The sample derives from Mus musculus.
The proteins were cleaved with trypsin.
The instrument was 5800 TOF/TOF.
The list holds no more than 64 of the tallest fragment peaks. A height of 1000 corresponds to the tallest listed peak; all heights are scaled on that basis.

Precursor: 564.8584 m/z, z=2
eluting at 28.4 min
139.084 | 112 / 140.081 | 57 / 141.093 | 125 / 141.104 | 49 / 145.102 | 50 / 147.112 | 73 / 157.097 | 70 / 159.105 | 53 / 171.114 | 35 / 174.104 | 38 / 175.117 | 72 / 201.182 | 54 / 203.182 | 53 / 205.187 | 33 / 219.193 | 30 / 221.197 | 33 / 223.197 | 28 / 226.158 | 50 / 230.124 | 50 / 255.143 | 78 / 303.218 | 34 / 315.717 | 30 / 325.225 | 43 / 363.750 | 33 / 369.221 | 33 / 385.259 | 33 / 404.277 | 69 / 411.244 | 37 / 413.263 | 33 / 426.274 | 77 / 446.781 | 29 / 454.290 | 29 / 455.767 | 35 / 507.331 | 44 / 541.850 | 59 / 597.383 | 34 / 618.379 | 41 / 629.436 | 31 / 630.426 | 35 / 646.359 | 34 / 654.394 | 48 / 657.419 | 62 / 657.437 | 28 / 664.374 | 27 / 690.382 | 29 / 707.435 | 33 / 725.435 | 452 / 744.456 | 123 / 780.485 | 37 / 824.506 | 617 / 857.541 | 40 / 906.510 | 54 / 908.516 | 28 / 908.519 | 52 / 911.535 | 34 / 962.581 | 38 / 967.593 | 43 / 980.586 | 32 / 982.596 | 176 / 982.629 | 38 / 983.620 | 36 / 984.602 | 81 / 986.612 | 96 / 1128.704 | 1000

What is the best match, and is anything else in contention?
[iTRAQ8plex]-VPSRLPR, probability 95%

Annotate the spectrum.
175.117 = y1, 725.435 = y6, 404.277 = b1, 744.456 = b4, 857.541 = b5, 255.143 = y2-NH3, 1128.704 = precursor

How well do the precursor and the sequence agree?
That is an error of -5.3 ppm, since the calculated m/z is 564.8614.